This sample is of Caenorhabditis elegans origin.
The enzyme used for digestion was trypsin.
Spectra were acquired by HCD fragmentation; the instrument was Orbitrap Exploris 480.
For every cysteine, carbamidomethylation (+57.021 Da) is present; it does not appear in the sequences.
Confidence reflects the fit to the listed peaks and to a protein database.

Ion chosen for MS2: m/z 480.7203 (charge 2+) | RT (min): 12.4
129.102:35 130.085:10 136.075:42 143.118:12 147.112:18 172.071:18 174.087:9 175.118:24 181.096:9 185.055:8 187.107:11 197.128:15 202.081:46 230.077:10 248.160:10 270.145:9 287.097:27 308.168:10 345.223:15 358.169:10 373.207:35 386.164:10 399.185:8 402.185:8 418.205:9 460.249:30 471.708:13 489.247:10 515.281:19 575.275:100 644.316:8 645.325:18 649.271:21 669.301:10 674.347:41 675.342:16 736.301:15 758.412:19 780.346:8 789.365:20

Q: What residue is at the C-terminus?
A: Residue: arginine (R).

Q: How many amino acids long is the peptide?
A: 10 amino acid residues.

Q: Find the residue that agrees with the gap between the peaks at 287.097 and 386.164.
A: Observed 99.067, residue mass 99.068, matched to valine (V).

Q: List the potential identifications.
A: GGGDVDDVAR (prob. 99%)

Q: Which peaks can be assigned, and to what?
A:
mz,ion
175.12,y_1 +R
345.22,y_3 +VA
460.25,y_4 +D
575.28,y_5 +D
674.35,y_6 +V
789.37,y_7 +D
172.07,b_3 +GGG
287.10,b_4 +D
386.16,b_5 +V
358.17,a_5
230.08,internal-GGD

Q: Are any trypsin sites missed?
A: Zero missed sites.

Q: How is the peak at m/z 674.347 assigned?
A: m/z: 674.347 | Ion: y_6 | Description: the last 6 residues (VDDVAR), charge 1+

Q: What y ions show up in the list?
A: y1, y3, y4, y5, y6 and y7.